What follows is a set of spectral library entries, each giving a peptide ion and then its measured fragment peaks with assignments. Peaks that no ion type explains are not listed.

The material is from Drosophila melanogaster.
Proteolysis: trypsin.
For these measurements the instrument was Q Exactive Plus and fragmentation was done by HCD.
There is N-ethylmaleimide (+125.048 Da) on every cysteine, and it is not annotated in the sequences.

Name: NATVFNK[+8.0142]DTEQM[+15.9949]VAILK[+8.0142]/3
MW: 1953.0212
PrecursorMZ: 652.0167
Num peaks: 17
137.117 55 y1-H2O
155.127 48 y1
158.093 83 a2
186.088 62 b2
268.211 51 y2
269.125 50 b3-H2O
287.135 19 b3
368.193 25 b4-H2O
452.333 19 y4
711.388 29 y12++
752.922 20 y13-CH4SO++
776.404 26 y13-NH3++
784.921 100 y13++
834.458 55 y14++
852.980 25 y15-CH4SO++
884.979 86 y15++
1171.616 22 y10
Confidence in the match: 0.99

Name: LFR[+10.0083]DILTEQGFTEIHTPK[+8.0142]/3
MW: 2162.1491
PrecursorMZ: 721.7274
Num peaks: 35
155.127 17 y1
215.139 12 int(LT)
231.098 17 int(TE)
239.114 13 int(HT)
252.180 54 y2
353.228 35 y3
417.234 19 y7++
490.287 20 y4
490.772 27 y8++
519.279 21 y9++
542.297 13 b4
563.811 12 b9++
574.304 17 y10-H2O++
574.797 32 y10-NH3++
583.314 17 y10++
592.321 23 b10++
603.371 24 y5
655.381 36 b5
698.356 13 y12++
715.721 40 precursor-H2O+++
732.414 32 y6
768.465 85 b6
833.461 85 y7
851.503 22 b7-H2O
869.513 54 b7
905.973 16 b15++
956.494 16 b16++
980.531 38 y8
998.555 85 b8
1019.541 16 y9-H2O
1037.551 100 y9
1126.621 26 b9
1148.585 20 y10-NH3
1165.614 22 y10
1183.636 40 b10
Confidence in the match: 0.99

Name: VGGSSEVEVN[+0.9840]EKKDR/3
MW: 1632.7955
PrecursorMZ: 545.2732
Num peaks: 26
129.101 11 a2
157.096 19 b2
175.119 11 y1
214.119 5 b3
217.082 3 int(SE)
290.146 2 y2
316.150 2 int(SEV)
329.188 2 y5-H2O++
418.241 3 y3
445.242 2 y7++
509.761 5 y8++
559.297 8 y9++
614.811 2 y10-H2O++
623.818 5 y10++
667.335 17 y11++
675.379 5 y5
710.851 10 y12++
730.354 3 b14++
730.857 3 b14++ isotope
739.361 34 y13++
758.867 12 y14-H2O++
767.872 100 y14++
790.408 7 y6
889.473 7 y7
1018.518 11 y8
1117.588 5 y9
Confidence in the match: 0.98